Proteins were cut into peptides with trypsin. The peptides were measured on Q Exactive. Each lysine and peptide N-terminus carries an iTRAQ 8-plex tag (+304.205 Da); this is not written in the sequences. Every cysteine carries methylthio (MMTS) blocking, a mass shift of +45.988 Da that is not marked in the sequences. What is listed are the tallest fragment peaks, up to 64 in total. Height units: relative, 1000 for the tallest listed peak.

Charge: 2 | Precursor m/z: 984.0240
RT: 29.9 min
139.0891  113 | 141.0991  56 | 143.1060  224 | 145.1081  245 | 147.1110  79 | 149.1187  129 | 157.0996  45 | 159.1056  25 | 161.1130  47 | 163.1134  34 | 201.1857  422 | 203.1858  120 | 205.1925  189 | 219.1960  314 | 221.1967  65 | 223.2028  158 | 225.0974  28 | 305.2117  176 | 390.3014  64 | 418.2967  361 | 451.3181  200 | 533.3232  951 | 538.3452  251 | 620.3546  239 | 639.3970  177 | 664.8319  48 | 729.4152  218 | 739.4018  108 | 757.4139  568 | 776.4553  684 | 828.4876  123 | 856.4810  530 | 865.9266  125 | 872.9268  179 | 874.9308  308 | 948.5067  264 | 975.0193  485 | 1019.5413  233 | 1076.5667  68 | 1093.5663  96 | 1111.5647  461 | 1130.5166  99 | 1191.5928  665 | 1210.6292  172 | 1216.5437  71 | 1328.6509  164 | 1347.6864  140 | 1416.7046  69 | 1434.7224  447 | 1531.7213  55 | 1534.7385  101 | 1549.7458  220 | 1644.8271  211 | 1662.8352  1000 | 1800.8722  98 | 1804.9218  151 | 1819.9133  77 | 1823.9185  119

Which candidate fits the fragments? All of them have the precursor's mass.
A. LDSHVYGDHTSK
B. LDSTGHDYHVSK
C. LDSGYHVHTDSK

LDSHVYGDHTSK, option A. b and y ion matches: 20 for A, 8 for B and 9 for C.

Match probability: 99%
Annotation: b(2) at 533.3232, y(4) at 776.4553, b(8) at 1191.5928, b(4) at 757.4139, b(5) at 856.4810, precursor-H2O^2 at 975.0193, y(7) at 1111.5647, y(10) at 1434.7224, b(1) at 418.2967, y(6) at 948.5067, y(2) at 538.3452, b(3) at 620.3546, b(6) at 1019.5413, y(11) at 1549.7458, a(4) at 729.4152, y(1) at 451.3181, y(3) at 639.3970, cleaved tag at 305.2117, y(8) at 1210.6292, b(9) at 1328.6509, y(9) at 1347.6864, a(5) at 828.4876, b(4)-H2O at 739.4018, y(7)-H2O at 1093.5663, y(10)-H2O at 1416.7046, b(7) at 1076.5667, a(1) at 390.3014, b(9)^2 at 664.8319, internal-SH at 225.0974